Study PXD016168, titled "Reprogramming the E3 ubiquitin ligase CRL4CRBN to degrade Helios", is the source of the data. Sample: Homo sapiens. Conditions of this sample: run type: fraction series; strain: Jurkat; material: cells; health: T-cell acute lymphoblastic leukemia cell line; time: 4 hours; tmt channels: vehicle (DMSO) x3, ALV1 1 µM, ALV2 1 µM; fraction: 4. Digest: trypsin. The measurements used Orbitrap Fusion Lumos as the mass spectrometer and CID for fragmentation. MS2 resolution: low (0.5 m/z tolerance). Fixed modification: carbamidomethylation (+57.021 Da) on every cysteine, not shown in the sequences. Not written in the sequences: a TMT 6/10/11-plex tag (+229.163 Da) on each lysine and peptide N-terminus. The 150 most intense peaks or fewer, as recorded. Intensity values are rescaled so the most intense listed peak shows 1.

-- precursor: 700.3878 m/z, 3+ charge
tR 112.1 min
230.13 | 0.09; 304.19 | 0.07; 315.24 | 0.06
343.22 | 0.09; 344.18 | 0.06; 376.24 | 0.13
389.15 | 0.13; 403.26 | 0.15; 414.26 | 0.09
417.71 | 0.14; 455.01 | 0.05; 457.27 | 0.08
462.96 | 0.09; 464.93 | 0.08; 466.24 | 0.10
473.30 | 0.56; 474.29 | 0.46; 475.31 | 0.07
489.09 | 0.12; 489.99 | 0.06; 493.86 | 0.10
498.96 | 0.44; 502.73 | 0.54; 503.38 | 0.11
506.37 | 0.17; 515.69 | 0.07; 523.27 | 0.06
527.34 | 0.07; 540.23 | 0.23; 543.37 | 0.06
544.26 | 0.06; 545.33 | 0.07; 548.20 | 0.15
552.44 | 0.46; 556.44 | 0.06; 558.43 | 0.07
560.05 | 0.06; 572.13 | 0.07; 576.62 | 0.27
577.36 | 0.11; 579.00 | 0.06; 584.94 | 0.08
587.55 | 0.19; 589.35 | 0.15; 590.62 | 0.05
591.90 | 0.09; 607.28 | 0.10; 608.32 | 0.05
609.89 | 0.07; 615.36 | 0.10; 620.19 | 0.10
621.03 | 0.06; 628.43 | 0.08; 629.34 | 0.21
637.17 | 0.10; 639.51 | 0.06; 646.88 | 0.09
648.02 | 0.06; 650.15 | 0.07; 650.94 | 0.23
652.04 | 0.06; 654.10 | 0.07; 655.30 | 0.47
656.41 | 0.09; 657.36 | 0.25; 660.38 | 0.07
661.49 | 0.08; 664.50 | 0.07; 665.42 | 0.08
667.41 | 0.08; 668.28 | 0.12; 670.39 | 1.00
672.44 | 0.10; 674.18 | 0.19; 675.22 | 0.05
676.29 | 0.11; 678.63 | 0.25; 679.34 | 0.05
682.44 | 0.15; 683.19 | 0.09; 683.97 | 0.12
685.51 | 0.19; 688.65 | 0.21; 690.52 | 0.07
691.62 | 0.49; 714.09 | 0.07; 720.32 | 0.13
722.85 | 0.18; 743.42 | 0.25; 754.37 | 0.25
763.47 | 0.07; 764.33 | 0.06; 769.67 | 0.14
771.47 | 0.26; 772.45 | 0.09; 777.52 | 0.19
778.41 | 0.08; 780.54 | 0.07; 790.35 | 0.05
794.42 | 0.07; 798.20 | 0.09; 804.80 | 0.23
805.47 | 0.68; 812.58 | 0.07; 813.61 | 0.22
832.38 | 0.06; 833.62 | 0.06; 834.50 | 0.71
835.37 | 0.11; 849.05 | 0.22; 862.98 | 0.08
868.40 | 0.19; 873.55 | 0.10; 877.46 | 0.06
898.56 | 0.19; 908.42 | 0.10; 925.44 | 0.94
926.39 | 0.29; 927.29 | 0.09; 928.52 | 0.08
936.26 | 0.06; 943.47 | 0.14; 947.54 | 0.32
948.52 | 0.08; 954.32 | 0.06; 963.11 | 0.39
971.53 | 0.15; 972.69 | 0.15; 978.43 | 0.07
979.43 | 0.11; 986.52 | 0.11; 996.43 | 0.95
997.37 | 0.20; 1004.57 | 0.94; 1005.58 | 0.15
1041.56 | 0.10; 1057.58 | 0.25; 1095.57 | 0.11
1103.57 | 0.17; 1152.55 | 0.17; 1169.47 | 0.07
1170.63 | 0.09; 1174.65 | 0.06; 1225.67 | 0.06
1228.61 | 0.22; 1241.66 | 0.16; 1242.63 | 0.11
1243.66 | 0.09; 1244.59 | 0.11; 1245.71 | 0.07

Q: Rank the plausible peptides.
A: IYTLGGLGVAGNVDHVER (0.99)

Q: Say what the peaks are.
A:
* 304.19 = y2
* 315.24 = a1
* 343.22 = b1
* 403.26 = y3
* 498.96 = y9²⁺
* 506.37 = b2
* 523.27 = y4-NH3
* 540.23 = y4
* 548.20 = y10²⁺
* 552.44 = b9²⁺
* 589.35 = b3-H2O
* 655.30 = y5
* 656.41 = y5 M+1
* 690.52 = y14²⁺
* 722.85 = b13²⁺
* 754.37 = y6
* 777.52 = b5
* 778.41 = b5 M+1
* 780.54 = b14²⁺
* 834.50 = b6
* 835.37 = b6 M+1
* 849.05 = b15²⁺
* 868.40 = y7
* 898.56 = b16²⁺
* 908.42 = y8-NH3
* 925.44 = y8
* 926.39 = y8 M+1
* 947.54 = b7
* 948.52 = b7 M+1
* 963.11 = b17²⁺
* 978.43 = y9-H2O
* 986.52 = b8-H2O
* 996.43 = y9
* 997.37 = y9 M+1
* 1004.57 = b8
* 1005.58 = b8 M+1
* 1095.57 = y10
* 1103.57 = b9
* 1152.55 = y11
* 1174.65 = b10

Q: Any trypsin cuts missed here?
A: No, none.

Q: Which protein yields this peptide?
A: Kelch-like protein 29 (KLHL29, Q96CT2), residues 685 to 702.

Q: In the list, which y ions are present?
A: y2, y3, y4, y5, y6, y7, y8, y9, y10, y11 and y14.